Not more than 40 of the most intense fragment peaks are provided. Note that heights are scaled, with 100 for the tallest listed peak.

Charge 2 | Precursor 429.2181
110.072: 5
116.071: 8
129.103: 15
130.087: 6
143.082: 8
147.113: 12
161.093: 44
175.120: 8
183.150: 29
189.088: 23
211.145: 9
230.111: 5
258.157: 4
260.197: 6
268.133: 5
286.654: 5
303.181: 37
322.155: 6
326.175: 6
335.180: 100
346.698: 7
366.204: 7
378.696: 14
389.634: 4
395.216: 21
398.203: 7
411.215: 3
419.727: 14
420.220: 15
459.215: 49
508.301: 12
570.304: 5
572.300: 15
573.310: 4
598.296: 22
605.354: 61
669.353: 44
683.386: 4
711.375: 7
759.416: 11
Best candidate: TSPIHM[Oxidation]R [98%]
Chemical formula: C35H60N12O11S
Matched intensity: 75%
Bonds covered: 6 of 6
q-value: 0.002
Protein: 2-isopropylmalate synthase (leuA, A0A1M6E579)
Protein positions: 102-108
Order not fixed by the main ion series: none
Peak assignments:
y5 2+	335.180
y5-CH4SO	605.354
y3	459.215
y5	669.353
a2	161.093
y5-CH4SO 2+	303.181
internal-PI-CO	183.150
b2	189.088
y3-CH4SO	395.216
y4	572.300
y6 2+	378.696
y4-CH4SO	508.301
internal-PI	211.145
y1	175.120
y6-CH4SO 2+	346.698
y2	322.155
immonium H	110.072
y4 2+	286.654
b3-H2O	268.133
y2-CH4SO	258.157

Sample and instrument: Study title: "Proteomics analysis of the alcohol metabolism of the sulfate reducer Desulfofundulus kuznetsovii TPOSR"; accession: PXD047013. Biological source: Desulfofundulus sp. TPOSR. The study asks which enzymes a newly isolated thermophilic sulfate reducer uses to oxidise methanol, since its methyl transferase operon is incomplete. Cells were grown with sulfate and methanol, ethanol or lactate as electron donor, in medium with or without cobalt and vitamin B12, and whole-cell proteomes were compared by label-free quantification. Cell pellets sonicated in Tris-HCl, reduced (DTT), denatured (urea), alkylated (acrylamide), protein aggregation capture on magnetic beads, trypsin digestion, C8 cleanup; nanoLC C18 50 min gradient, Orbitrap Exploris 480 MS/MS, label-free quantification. Protein cleavage by trypsin. Instrument and fragmentation method: Orbitrap Exploris 480, HCD.